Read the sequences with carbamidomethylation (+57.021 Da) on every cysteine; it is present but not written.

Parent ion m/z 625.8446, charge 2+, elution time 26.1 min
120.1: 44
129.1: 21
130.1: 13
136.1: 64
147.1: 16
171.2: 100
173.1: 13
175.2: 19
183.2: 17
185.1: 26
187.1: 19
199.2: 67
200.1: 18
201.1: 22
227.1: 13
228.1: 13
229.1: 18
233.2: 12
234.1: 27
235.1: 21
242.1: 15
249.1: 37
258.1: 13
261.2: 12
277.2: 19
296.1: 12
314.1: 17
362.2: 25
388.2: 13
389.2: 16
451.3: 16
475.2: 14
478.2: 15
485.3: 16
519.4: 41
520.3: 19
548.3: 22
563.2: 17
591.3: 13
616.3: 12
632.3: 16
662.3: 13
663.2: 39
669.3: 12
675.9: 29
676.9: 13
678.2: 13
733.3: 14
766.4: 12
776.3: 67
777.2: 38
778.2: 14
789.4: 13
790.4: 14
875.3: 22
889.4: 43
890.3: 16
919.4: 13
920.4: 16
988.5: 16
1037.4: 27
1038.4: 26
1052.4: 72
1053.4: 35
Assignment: VVYLLDCLQK (0.99)
Chemical formula: C57H95N13O16S
Calculated monoisotopic mass: 1249.6740 Da
Precursor error: +0.5 ppm
Intensity explained: 44%
Bonds covered: 7 of 9
Taxon: Drosophila melanogaster
Stretches of unproven order: L8-Q9
Assignments: 129.1 -> y1-H2O; 136.1 -> Imm-Y; 147.1 -> y1; 171.2 -> a2; 199.2 -> b2; 258.1 -> y2-NH3; 362.2 -> b3; 388.2 -> y3; 475.2 -> b4; 548.3 -> y4; 663.2 -> y5; 776.3 -> y6; 777.2 -> y6 M+1; 889.4 -> y7; 890.3 -> y7 M+1; 1052.4 -> y8; 1053.4 -> y8 M+1

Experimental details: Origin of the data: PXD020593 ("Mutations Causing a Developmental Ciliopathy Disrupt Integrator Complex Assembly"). Species in the dataset: Drosophila melanogaster and Homo sapiens. The proteins had been digested by trypsin. Which instrument? Orbitrap Fusion. Expect fragment mass errors of up to 0.5 m/z.